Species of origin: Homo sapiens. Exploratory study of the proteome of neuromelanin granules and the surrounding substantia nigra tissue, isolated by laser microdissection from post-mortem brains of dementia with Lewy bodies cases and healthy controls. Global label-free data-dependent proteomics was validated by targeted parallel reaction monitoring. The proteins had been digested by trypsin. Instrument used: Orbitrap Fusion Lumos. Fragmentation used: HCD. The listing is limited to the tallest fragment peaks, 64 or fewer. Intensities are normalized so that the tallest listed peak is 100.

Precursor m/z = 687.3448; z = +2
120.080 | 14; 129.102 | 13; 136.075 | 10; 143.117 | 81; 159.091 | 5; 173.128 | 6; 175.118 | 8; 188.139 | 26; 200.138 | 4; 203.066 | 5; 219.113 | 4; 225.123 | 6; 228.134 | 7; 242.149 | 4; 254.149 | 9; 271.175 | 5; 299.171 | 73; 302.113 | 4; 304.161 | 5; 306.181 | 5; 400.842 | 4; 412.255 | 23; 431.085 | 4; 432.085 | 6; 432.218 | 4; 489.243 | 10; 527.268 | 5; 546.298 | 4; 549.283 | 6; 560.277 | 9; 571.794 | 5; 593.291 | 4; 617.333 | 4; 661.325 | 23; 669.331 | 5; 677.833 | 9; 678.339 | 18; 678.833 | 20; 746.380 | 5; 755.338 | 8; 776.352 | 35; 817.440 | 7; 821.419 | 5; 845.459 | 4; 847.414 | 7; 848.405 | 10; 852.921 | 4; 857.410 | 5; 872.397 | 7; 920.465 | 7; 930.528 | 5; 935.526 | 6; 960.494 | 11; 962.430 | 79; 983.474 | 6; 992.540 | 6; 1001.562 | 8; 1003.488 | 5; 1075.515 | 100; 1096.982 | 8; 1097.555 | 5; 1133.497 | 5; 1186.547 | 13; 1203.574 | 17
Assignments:
y1: 175.118
y2: 304.161
y3: 432.218
y4: 489.243
y5: 560.277
y6: 661.325
y7: 776.352
y8: 962.430
y9: 1075.515
b2: 228.134
b3: 299.171
b4: 412.255
a2: 200.138
a3: 271.175
precursor-H2O²⁺: 678.339
precursor-NH3²⁺: 678.833
int(WD): 302.113
immonium W: 159.091
Rank 1: NLAIWDTAGQER, very high, 99%
Formula: C59H92N18O20 | Intensity explained: 52% | Backbone bonds with an ion: 10 of 11 | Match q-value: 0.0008 | Protein: Ras-related protein Rab-21 (RAB21, Q9UL25) | Residues: 69-80 | Peptide ends: one end was not made by the enzyme